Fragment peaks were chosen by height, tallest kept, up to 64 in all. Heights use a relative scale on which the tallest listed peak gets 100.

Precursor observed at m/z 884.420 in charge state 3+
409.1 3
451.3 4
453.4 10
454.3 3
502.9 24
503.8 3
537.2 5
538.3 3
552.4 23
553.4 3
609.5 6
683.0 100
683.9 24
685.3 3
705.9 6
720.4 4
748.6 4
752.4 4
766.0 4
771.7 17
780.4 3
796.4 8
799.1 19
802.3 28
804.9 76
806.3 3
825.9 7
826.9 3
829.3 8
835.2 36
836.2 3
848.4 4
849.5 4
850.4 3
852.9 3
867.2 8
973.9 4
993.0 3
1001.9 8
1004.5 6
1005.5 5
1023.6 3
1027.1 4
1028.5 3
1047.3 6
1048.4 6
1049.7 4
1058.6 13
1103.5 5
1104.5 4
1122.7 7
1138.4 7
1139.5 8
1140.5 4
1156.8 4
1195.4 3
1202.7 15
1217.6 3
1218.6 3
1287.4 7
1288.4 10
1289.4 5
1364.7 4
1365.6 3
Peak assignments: 409.1 is y3 +C[Carbamidomethyl]VM | 537.2 is y4 +Q | 1287.4 is y10 | 720.4 is b4 | 848.4 is b5 +Q | 453.4 is b6²⁺ +G | 1004.5 is b7 +V | 502.9 is b7²⁺ | 1103.5 is b8 +V | 552.4 is b8²⁺ | 1217.6 is b9 +N | 1364.7 is b10 +F | 683.0 is b10²⁺ | 1001.9 is b15²⁺ | 780.4 is y6-NH3 | 1005.5 is b7 M+1 | 1104.5 is b8 M+1 | 1365.6 is b10 M+1
Rank 1: [TMTpro]-DTAQQGVVNFPYDDFIQC[Carbamidomethyl]VM (prob. 0.90)
Formula: C111[13C]7H176N26[15N]2O37S2; Theoretical neutral mass: 2650.2368 Da; Cleavages seen: 10 of 19; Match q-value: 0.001; Organism: Homo sapiens; Specificity: one end was not made by the enzyme

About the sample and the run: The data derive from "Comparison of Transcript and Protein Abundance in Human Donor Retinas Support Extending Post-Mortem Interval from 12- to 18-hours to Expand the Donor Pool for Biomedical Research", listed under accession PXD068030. Sample: Homo sapiens. Experimental condition: material: retina (macular punch inferior to fovea); mixed in multiplex: post-mortem interval 12 h and 18 h, 7 donors; fraction: high pH fraction 24% acetonitrile. The protease used was trypsin. MS/MS on Orbitrap Eclipse, fragmentation by CID. MS2 resolution: low (0.5 m/z tolerance).